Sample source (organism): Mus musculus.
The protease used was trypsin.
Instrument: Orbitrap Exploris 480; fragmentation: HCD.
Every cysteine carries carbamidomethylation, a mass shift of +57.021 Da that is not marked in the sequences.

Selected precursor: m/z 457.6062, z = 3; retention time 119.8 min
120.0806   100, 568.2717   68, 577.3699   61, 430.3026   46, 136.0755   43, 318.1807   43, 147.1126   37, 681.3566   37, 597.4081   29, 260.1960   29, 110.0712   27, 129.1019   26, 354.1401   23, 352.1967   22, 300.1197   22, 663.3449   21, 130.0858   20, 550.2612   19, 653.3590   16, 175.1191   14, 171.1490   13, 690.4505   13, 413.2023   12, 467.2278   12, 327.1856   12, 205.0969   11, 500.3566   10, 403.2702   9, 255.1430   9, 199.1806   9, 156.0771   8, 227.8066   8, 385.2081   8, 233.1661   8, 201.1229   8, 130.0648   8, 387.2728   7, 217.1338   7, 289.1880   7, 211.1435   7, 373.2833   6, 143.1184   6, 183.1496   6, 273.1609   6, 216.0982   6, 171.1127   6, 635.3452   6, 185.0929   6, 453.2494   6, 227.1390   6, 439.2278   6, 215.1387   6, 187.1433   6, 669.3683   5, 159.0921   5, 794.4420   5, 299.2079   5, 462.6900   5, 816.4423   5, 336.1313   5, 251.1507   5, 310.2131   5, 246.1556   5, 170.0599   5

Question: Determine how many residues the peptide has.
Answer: Residues: 12.

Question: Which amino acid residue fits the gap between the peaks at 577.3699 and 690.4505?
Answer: Gap: 113.0806 | Match: leucine or isoleucine (L/I) | Residue mass: 113.0841

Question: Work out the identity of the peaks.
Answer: y1 at 147.1126; y2 at 260.1960; y3 at 373.2833; y3++ at 187.1433; y4 at 430.3026; y5 at 577.3699; y5++ at 289.1880; y6 at 690.4505; b2 at 215.1387; b3 at 352.1967; b4 at 453.2494; b5 at 568.2717; b6 at 681.3566; b7 at 794.4420; y1-H2O at 129.1019; y1-NH3 at 130.0858; b5-H2O at 550.2612; b6-H2O at 663.3449; a6 at 653.3590; int GL-CO at 143.1184; int GL at 171.1127; int FG at 205.0969; int LH at 251.1507; int LFG at 318.1807; int HTD-H2O at 336.1313; int HTD at 354.1401; int LHTD at 467.2278; imm H at 110.0712; imm F at 120.0806

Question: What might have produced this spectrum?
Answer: TLHTDILFGLIK
Assignment confidence: confident, 99%

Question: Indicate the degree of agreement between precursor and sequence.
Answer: Theory gives m/z 457.6063; the error is then -0.1 ppm.

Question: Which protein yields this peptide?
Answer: Pre-mRNA-splicing factor ATP-dependent RNA helicase DHX16 (Dhx16, Q921Y1), residues 529 to 540 (not unique: other genes encoding it, 1).